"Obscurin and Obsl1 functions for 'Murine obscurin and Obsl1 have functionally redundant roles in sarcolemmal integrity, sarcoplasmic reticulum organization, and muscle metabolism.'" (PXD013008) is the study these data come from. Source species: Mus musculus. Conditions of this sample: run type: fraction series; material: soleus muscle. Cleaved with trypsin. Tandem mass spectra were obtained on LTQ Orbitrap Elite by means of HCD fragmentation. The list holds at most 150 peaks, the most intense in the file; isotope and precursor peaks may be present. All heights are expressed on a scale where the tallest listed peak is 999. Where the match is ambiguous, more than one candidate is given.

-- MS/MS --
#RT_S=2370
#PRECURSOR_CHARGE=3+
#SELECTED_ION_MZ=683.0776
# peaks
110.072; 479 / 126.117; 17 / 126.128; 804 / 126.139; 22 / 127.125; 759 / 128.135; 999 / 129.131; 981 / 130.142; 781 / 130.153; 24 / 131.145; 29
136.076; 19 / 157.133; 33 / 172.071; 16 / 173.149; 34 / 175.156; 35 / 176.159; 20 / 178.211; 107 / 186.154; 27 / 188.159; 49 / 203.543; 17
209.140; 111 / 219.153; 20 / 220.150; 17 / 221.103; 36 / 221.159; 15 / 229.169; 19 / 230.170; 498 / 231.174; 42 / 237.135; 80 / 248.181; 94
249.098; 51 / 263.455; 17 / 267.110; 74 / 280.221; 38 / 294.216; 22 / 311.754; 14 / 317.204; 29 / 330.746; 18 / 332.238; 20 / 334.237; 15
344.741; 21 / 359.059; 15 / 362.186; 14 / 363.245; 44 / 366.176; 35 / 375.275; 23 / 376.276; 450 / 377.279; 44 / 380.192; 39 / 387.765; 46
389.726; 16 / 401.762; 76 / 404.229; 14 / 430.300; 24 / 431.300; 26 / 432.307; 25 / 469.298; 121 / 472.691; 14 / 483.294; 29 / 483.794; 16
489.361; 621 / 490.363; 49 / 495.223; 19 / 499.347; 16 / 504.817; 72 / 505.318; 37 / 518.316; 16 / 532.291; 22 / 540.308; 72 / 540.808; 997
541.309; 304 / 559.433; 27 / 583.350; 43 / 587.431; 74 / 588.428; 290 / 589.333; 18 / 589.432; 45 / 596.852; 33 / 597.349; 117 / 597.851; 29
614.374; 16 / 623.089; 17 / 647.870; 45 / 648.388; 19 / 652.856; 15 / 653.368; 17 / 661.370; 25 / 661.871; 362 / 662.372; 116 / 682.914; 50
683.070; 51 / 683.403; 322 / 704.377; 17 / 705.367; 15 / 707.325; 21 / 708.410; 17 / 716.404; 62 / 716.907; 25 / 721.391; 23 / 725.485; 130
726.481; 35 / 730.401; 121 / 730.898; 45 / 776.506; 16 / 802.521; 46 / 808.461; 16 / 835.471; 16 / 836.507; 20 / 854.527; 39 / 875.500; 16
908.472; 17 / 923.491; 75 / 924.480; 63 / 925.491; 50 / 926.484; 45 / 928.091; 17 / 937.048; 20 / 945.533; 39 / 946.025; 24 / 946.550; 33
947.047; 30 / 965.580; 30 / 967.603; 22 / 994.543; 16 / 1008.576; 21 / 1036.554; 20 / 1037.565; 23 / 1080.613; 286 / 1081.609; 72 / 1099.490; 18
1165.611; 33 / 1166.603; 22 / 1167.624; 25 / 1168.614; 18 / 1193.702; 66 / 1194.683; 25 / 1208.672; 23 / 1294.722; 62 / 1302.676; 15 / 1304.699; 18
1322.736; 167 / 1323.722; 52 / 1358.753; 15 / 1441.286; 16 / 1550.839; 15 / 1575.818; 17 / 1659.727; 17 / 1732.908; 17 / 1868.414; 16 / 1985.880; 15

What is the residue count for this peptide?
Residues: 11.

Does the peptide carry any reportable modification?
Yes, the peptide is modified: a TMT 6/10/11-plex tag on the N-terminus, a TMT 6/10/11-plex tag on K1 and a TMT 6/10/11-plex tag on K11.

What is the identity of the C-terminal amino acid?
Lysine, written K.

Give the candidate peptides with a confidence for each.
[+229.1629]-K[+229.1629]TNYDIEHVIK[+229.1629] [confident, 99%]

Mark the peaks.
110.072 [imm H]; 126.117 [reporter]; 126.128 [reporter]; 127.125 [reporter]; 128.135 [reporter]; 129.131 [reporter]; 130.142 [reporter]; 131.145 [reporter]; 136.076 [imm Y]; 209.140 [HV-CO internal]; 230.170 [cleaved tag]; 231.174 [cleaved tag isotope]; 237.135 [HV internal]; 249.098 [EH-H2O internal]; 267.110 [EH internal]; 294.216 [b1++]; 344.741 [b2++]; 363.245 [y4++]; 366.176 [EHV internal]; 376.276 [y1+]; 377.279 [y1+ isotope]; 380.192 [IEH internal]; 401.762 [b3++]; 483.294 [b4++]; 483.794 [b4++ isotope]; 489.361 [y2+]; 490.363 [y2+ isotope]; 495.223 [DIEH internal]; 532.291 [b5-NH3++]; 540.808 [b5++]; 541.309 [b5++ isotope]; 559.433 [a1+]; 587.431 [b1+]; 588.428 [y3+]; 589.432 [y3+ isotope]; 597.349 [b6++]; 597.851 [b6++ isotope]; 661.871 [b7++]; 662.372 [b7++ isotope]; 721.391 [b8-H2O++]; 725.485 [y4+]; 730.401 [b8++]; 730.898 [b8++ isotope]; 802.521 [b3+]; 836.507 [y5-H2O+]; 854.527 [y5+]; 965.580 [b4+]; 967.603 [y6+]; 1080.613 [b5+]; 1081.609 [b5+ isotope]; 1193.702 [b6+]; 1322.736 [b7+]

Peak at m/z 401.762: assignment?
m/z: 401.762 | Ion: b3++ | Description: the first 3 residues (KTN), charge 2+

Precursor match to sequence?
Theory gives m/z 683.0767; the error is then +1.3 ppm.

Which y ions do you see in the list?
y1, y2, y3, y4, y5 and y6.

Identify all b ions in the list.
b1, b2, b3, b4, b5, b6, b7 and b8.